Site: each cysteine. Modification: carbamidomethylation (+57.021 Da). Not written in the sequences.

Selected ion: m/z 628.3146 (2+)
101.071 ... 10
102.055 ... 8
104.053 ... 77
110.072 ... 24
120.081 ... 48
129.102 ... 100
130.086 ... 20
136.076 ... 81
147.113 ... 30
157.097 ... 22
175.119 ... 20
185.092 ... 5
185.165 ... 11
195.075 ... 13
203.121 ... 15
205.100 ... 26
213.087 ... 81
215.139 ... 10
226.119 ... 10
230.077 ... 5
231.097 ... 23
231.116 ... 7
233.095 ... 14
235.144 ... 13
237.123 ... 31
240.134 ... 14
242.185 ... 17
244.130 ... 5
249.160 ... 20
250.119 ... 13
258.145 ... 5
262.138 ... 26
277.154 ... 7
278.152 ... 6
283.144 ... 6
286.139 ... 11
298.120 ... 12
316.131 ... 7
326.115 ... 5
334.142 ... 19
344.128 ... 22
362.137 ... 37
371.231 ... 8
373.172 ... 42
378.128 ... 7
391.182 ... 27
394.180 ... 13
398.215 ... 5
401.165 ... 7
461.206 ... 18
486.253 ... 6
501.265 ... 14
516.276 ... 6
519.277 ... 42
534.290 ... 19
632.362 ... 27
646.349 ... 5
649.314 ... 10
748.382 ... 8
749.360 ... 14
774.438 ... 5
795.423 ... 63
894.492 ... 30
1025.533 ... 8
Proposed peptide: [Acetyl]-STMVYIKEDK - 99%
Error: -1.5 ppm; Organism: Homo sapiens; Measured neutral mass: 1254.615 Da
Peak identities:
a1: 102.055
M immonium: 104.053
y1-H2O: 129.102
y1-NH3: 130.086
Y immonium: 136.076
y1: 147.113
int. MV-CO: 203.121
int. TM-CO: 205.100
b2-H2O: 213.087
b2: 231.097
int. MV: 231.116
int. TM: 233.095
int. KE-H2O: 240.134
int. IK: 242.185
y2-H2O: 244.130
int. YI-CO: 249.160
int. KE: 258.145
y2: 262.138
int. YI: 277.154
a3: 334.142
b3-H2O: 344.128
b3: 362.137
int. IKE: 371.231
y3-H2O: 373.172
y3: 391.182
int. MVY: 394.180
y6 2+: 398.215
b4: 461.206
int. IKED: 486.253
y4-H2O: 501.265
y4: 519.277
int. YIKE: 534.290
y5: 632.362
y6: 795.423
y7: 894.492
y8: 1025.533

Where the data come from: Taxon: Homo sapiens. Recorded for this sample: strain: SW480; material: cells; extract: cytoplasmic fraction; treatment: KP772; method: shotgun LC-MS/MS, Q Exactive. These are HCD spectra.